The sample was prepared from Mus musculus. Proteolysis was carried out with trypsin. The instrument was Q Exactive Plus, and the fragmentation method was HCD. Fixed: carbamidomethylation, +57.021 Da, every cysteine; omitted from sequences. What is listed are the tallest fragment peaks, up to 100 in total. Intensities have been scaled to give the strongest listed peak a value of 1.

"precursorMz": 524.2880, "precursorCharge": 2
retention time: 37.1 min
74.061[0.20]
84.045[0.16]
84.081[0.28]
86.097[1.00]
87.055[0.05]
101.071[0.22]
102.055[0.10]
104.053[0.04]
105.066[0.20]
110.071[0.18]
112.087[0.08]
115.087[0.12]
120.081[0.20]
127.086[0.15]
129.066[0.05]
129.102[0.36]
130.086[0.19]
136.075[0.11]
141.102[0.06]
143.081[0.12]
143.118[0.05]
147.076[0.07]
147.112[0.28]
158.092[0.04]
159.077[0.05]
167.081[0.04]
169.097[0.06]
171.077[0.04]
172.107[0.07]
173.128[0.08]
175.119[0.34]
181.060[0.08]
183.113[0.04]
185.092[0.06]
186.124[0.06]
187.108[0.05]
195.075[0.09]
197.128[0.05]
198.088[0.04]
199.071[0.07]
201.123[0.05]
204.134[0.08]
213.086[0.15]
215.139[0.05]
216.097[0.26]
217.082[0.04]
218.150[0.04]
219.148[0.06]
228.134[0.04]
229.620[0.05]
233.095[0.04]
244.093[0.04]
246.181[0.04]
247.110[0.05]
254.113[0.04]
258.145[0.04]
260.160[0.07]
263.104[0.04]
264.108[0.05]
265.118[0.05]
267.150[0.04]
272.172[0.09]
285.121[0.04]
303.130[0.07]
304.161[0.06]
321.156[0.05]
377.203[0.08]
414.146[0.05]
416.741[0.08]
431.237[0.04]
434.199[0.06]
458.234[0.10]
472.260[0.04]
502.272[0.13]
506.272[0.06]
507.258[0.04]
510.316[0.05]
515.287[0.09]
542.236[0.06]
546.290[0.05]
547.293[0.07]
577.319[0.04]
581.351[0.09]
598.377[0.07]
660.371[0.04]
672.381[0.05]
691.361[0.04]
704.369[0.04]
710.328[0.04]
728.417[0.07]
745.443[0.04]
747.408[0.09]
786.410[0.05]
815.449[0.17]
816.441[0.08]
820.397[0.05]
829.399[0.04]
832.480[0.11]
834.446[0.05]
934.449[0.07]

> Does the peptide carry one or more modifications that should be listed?
Modifications to report: none.

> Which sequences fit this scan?
- SQSFAVRPR [0.99]

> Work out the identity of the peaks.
{"175.12": "y1 +R", "272.17": "y2 +P", "598.38": "y5 +AVR", "745.44": "y6 +F", "832.48": "y7 +S", "416.74": "y7^2", "216.10": "b2 +SQ", "303.13": "b3 +S", "158.09": "y1-NH3", "510.32": "y4-NH3", "581.35": "y5-NH3", "728.42": "y6-NH3", "815.45": "y7-NH3", "472.26": "y8-NH3^2", "198.09": "b2-H2O", "199.07": "b2-NH3", "285.12": "b3-H2O", "515.29": "p-H2O^2", "434.20": "internal-QSFA", "84.05": "Q-NH3 immonium", "101.07": "Q immonium", "112.09": "R-NH3 immonium", "120.08": "F immonium"}